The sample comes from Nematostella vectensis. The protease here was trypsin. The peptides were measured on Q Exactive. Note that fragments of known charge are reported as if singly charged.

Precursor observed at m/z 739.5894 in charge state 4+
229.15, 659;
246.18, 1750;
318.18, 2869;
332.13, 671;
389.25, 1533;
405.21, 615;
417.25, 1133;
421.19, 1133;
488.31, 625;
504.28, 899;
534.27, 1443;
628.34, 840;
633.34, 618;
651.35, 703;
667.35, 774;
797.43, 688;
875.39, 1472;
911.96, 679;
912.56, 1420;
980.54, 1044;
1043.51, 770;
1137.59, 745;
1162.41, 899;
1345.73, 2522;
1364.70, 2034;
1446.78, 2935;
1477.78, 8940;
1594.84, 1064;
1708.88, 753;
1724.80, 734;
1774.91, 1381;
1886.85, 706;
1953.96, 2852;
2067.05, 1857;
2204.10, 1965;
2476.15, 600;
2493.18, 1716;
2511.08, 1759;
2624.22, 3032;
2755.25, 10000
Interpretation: AEMMC(cam)EHLMNDFTGTSEVLRDLEVK
ID confidence: 99%
Modifications: carbamidomethylation on C5
Formula: C123H199N33O43S4
Precursor mass error: +0.1 ppm
Intensity explained: 48%
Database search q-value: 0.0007
Organism: Nematostella vectensis
Ions assigned: y2-NH3 229.15; y2 246.18; b3 332.13; y4 488.31; y14²⁺ 797.43; y16²⁺ 911.96; y12 1345.73; y13 1446.78; y15 1708.88; y17 1953.96; y18 2067.05; y19 2204.10; y21-NH3 2476.15; y21 2493.18; y22 2624.22; y23 2755.25